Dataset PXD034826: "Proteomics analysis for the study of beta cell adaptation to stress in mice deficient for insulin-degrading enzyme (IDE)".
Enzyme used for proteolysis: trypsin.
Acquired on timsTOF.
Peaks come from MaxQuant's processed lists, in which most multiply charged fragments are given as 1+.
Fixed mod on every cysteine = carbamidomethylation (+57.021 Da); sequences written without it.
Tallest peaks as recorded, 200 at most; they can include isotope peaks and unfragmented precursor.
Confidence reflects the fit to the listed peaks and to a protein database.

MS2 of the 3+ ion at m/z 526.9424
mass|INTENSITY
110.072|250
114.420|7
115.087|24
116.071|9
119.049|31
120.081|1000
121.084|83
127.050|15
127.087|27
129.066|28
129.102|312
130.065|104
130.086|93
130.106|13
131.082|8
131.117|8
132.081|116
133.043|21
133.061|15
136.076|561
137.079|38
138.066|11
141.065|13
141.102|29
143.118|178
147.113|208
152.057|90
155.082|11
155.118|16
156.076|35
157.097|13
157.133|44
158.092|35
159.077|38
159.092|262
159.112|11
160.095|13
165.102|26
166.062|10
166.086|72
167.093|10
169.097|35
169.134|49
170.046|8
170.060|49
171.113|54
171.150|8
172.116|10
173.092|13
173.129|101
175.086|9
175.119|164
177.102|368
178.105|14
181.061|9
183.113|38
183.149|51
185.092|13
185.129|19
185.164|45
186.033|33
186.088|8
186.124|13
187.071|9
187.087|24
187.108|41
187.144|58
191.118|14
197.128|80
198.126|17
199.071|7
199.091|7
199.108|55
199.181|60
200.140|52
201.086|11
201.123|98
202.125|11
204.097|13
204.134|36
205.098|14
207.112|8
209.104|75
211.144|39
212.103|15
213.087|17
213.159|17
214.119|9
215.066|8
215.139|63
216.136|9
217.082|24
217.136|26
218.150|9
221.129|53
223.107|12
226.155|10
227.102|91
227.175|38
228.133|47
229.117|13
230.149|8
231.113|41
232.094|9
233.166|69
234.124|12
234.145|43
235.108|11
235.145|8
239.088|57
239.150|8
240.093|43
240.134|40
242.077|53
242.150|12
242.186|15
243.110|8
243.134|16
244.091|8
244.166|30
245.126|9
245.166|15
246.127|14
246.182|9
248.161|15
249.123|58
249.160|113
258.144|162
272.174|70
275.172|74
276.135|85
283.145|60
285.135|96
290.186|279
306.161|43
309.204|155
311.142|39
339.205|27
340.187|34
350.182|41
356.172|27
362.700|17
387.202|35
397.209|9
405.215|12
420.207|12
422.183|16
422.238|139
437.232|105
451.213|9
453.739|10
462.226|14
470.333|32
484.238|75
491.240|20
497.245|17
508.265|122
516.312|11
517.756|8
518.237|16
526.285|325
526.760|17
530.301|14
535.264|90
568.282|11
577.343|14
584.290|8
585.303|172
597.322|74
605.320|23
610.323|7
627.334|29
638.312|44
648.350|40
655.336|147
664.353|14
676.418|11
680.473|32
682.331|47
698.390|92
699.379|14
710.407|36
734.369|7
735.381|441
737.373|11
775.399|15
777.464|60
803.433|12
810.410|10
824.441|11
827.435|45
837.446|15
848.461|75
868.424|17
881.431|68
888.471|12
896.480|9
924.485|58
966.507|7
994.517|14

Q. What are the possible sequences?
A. WLHAFPELYFQK
Posterior probability: 99%

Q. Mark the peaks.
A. immonium H 110.072, immonium F 120.081, immonium F M+1 121.084, y1-H2O 129.102, y1-NH3 130.086, y1-H2O M+1 130.106, immonium Y 136.076, immonium Y M+1 137.079, y1 147.113, immonium W 159.092, immonium W M+1 160.095, y2-NH3 258.144, a2 272.174, y2 275.172, int(PEL) 340.187, int(HAF) 356.172, y3-NH3 405.215, y3 422.238, b3 437.232, y7-H2O 2+ 453.739, b4 508.265, y4-NH3 568.282, y4 585.303, b5 655.336, y5 698.390, b6-H2O 734.369, y6-NH3 810.410, y6 827.435, b7 881.431, y7 924.485, b8 994.517